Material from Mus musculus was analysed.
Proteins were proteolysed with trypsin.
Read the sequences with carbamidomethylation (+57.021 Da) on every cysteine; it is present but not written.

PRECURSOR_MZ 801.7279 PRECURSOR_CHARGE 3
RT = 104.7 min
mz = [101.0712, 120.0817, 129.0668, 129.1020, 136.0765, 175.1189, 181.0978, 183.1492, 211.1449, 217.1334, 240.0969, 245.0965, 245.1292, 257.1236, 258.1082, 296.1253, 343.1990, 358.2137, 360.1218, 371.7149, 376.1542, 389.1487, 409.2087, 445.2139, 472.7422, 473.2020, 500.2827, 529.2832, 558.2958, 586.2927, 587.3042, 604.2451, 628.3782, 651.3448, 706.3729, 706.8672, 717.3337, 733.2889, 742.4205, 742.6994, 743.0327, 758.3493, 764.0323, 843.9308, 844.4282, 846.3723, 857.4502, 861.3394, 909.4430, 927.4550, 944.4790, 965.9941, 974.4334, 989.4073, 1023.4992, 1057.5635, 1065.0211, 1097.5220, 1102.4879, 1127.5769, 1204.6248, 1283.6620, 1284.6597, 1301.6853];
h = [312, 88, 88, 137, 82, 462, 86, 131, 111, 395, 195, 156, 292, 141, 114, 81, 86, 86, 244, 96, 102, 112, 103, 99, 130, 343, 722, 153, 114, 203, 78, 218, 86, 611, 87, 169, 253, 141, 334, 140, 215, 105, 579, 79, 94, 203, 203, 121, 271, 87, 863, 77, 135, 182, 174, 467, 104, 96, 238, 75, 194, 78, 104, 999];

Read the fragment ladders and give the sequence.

For precursor m/z 801.7279 and charge 3+: neutral mass 2402.162 Da.

The y-ion series, read from the C-terminus, with a start of 19.018 (water plus a proton):
y1 175.1189: +156.1011 = R
y ion 500.2827: +325.1638 = a gap that this step does not resolve
y ion 628.3782: +128.0955 = K
y ion 742.4205: +114.0423 = N
y ion 857.4502: +115.0297 = D
y ion 944.4790: +87.0288 = S
y ion 1057.5635: +113.0845 = L/I
y ion 1204.6248: +147.0613 = F
y ion 1301.6853: +97.0605 = P
MH+ minus the last y ion: 1101.48 = a gap that this step does not resolve

b series read N-terminus first; origin at a proton (1.007):
b2 211.1449: +210.1376 = possibly L/I + P
b4 473.2020: +262.0571 = possibly D + M(+15.99)
b5 586.2927: +113.0907 = L/I
b6 717.3337: +131.0410 = M
b7 846.3723: +129.0386 = E
b8 974.4334: +128.0611 = Q
b9 1102.4879: +128.0545 = Q

Together the steps give <gap 210.1376><gap 262.0571>LMEQQPFLSDNK<gap 325.1638>R, with each open stretch written as its mass. Leu and Ile weigh the same, so both are written L.

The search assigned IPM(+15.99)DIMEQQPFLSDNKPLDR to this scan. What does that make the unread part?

Gap 210.1376 -> IP (210.137)
Gap 262.0571 -> M(+15.99)D (262.062)
Gap 325.1638 -> PLD (325.164)
The whole peptide comes to 2402.161 Da, against 2402.162 measured.

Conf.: confident, 99%
Fragment matches: 175.1189 = y1+ +R; 500.2827 = y4+ +PLD; 628.3782 = y5+ +K; 742.4205 = y6+ +N; 371.7149 = y6++; 857.4502 = y7+ +D; 944.4790 = y8+ +S; 472.7422 = y8++; 1057.5635 = y9+ +L; 529.2832 = y9++; 1204.6248 = y10+ +F; 1301.6853 = y11+ +P; 651.3448 = y11++; 843.9308 = y14++ +EQQ; 909.4430 = y15++ +M; 965.9941 = y16++ +I; 1023.4992 = y17++ +D; 764.0323 = y19+++ +PM(+15.99); 211.1449 = b2+ +IP; 473.2020 = b4+ +M(+15.99)D; 586.2927 = b5+ +I; 717.3337 = b6+ +M; 846.3723 = b7+ +E; 974.4334 = b8+ +Q; 1102.4879 = b9+ +Q; 927.4550 = y8-NH3+; 1283.6620 = y11-H2O+; 1284.6597 = y11-NH3+; 706.3729 = y12-H2O++; 706.8672 = y12-NH3++; 409.2087 = b4-CH4SO+; 183.1492 = a2+; 445.2139 = a4+; 558.2958 = a5+; 217.1334 = internal-PF-CO; 240.0969 = internal-EQ-H2O; 245.0965 = internal-PM(+15.99); 245.1292 = internal-PF; 257.1236 = internal-QQ; 258.1082 = internal-EQ; 358.2137 = internal-PFL; 360.1218 = internal-PM(+15.99)D; 376.1542 = internal-M(+15.99)DI; 389.1487 = internal-MEQ; 604.2451 = internal-PM(+15.99)DIM; 733.2889 = internal-PM(+15.99)DIME; 101.0712 = imm. Q; 120.0817 = imm. F; 844.4282 = y14++ M+1